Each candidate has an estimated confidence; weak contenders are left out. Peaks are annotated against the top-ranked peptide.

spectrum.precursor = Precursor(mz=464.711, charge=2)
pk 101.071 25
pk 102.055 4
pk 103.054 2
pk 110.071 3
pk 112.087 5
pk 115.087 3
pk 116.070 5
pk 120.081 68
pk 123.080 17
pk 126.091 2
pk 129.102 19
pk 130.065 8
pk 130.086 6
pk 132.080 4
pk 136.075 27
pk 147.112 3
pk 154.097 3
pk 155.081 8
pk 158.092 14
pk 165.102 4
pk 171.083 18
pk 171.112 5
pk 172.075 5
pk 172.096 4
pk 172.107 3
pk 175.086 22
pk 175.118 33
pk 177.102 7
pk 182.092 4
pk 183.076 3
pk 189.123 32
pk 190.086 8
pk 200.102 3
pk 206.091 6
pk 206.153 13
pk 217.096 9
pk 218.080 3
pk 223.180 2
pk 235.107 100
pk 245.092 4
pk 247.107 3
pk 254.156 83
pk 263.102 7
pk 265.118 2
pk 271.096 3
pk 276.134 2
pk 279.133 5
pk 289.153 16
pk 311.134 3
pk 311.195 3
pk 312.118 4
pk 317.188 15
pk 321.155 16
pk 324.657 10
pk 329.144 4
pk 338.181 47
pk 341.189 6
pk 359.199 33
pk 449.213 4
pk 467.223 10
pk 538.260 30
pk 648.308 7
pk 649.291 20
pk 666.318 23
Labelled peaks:
imm Q: 101.07
imm E: 102.06
imm R-17: 112.09
imm F: 120.08
imm Y: 136.08
y1-17: 158.09
internal QA-28: 172.11
y1: 175.12
internal QA: 200.10
a2: 235.11
b2-18: 245.09
b2: 263.10
internal FQ: 276.13
internal QAE-18: 311.13
y2-17: 321.16
y5-18(2+): 324.66
internal QAE: 329.14
y2: 338.18
y3-18: 449.21
y3: 467.22
y4: 538.26
y5-18: 648.31
y5-17: 649.29
y5: 666.32
Peptide: DFQAEYR
Posterior probability: 0.99
Modifications: none
Formula: C41H57N11O14
Matched intensity: 54%
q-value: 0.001
From protein: Deoxyribonuclease-1 (Dnase1, P21704)
Residues: 256-262
Measured neutral mass: 927.407 Da
Cleavage: one end was not made by the enzyme
Residues the ladder does not order: D1-F2

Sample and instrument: Source species: Rattus norvegicus. Conditions of this sample: method: nanoLC-MS/MS, data-dependent acquisition, label-free. Cleavage enzyme: trypsin.